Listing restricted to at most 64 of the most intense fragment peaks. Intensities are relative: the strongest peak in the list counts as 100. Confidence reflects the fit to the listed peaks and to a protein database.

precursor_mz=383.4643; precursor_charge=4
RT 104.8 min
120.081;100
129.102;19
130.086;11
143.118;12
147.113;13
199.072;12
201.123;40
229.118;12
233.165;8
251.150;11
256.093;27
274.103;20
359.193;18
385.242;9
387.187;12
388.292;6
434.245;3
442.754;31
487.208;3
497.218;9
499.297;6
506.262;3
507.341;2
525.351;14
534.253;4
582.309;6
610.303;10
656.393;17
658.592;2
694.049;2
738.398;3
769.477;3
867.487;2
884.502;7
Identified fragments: 147.11 [y(1)+] | 388.29 [y(3)+] | 525.35 [y(4)+] | 656.39 [y(5)+] | 769.48 [y(6)+] | 385.24 [y(6)++] | 884.50 [y(7)+] | 442.75 [y(7)++] | 499.30 [y(8)++] | 274.10 [b(3)+] | 387.19 [b(4)+] | 534.25 [b(5)+] | 129.10 [y(1)-H2O+] | 130.09 [y(1)-NH3+] | 507.34 [y(4)-H2O+] | 434.25 [y(7)-NH3++] | 199.07 [b(2)-H2O+] | 256.09 [b(3)-H2O+] | 359.19 [a(4)+] | 506.26 [a(5)+] | 201.12 [int. LD-CO] | 229.12 [int. LD] | 251.15 [int. HL] | 497.22 [int. DLMH] | 120.08 [immonium F]
Matches:
* DTGIFLDLMHLKK 0.99
Modifications: none
Formula: C70H115N17O19S
Mass error: +0.3 ppm
Backbone bonds with an ion: 9 of 12
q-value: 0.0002
Protein match: X-ray repair cross-complementing protein 6 (XRCC6, P12956)
Protein's organism: Homo sapiens
Precursor neutral mass: 1529.828 Da
Residues the ladder does not order: D1-G3, L11-K12

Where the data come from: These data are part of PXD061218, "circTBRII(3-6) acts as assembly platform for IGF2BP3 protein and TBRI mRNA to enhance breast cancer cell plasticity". Sample origin: Homo sapiens. Conditions of this sample: strain: MDA-MB-231; material: cell lysate; extract: RNA pull-down with biotinylated antisense probe, on-bead tryptic digest. The sample was digested using trypsin. Instrument = Orbitrap Exploris 480; fragmentation = HCD.